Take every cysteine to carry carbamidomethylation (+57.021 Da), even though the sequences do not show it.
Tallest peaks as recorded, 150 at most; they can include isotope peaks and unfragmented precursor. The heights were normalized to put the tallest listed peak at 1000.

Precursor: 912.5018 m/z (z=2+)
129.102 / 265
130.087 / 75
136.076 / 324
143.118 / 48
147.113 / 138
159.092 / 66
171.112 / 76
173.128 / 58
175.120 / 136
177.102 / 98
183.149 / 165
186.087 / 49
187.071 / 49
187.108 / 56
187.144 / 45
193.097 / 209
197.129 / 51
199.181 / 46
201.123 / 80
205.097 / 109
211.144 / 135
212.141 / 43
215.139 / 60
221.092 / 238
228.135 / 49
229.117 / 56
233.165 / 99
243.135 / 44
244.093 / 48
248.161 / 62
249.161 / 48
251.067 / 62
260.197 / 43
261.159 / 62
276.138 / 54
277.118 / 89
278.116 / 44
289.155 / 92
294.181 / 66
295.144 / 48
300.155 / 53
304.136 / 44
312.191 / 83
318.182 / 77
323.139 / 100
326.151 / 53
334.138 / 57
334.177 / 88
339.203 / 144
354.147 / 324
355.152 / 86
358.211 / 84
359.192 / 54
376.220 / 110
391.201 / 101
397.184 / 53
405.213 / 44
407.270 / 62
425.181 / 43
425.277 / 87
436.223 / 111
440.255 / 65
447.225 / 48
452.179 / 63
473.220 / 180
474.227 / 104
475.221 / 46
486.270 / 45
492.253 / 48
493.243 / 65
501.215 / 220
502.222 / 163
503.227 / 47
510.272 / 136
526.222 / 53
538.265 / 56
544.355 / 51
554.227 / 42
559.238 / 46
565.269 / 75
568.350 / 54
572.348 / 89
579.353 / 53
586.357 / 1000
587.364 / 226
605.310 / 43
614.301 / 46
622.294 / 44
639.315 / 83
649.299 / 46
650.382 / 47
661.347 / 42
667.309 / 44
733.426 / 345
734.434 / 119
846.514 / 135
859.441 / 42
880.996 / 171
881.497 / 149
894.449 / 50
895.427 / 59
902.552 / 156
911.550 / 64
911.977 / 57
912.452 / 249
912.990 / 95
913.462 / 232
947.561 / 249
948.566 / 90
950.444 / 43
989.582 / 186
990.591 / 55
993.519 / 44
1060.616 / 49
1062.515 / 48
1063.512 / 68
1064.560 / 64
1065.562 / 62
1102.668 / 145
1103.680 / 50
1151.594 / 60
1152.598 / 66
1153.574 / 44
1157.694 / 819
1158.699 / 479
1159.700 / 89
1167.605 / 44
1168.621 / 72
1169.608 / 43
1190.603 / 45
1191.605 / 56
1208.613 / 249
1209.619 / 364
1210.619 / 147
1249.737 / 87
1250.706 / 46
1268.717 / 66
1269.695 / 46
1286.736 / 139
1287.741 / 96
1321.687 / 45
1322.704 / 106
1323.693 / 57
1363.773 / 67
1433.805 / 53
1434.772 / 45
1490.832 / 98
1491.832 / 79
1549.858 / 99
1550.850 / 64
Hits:
1. GYLGFEPITLFPIQTK, 0.99
Chemical formula: C89H134N18O23 | Calculated mass: 1822.9869 Da | Precursor mass error: +1.2 ppm | Share of listed intensity explained: 45% | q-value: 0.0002 | Protein match: Xaa-Pro aminopeptidase 1 (PMEA_00030227, A0AAU9XWM4)
Ion assignments:
- 586.357: y5
- 1157.694: y10
- 1158.699: y10 isotope
- 733.426: y6
- 136.076: immonium Y
- 129.102: y1-H2O
- 947.561: y8
- 221.092: b2
- 587.364: y5 isotope
- 193.097: a2
- 339.203: int PIQ
- 1286.736: y11
- 147.113: y1
- 510.272: a5
- 846.514: y7
- 734.434: y6 isotope
- 376.220: y3
- 391.201: b4
- 1490.832: y13
- 1287.741: y11 isotope
- 948.566: y8 isotope
- 1159.700: y10 2nd isotope
- 572.348: int PITLF
- 334.177: b3
- 425.277: int PITL
- 358.211: y3-H2O
- 312.191: int PIT
- 639.315: a6
- 1491.832: y13 isotope
- 318.182: int LGF
- 130.087: y1-NH3
- 294.181: int PIT-H2O
- 1268.717: y11-H2O
- 440.255: int PIQT
- 248.161: y2
- 538.265: b5
- 568.350: y5-H2O
- 359.192: y3-NH3
- 579.353: y10 2+
- 1433.805: y12
- 447.225: int LGFE
- 649.299: b6-H2O
- 486.270: int FPIQ
- 667.309: b6
- 859.441: b8-H2O

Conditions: Origin (species): Pocillopora acuta. Enzyme: trypsin. Fragmentation: HCD; instrument: Q Exactive HF.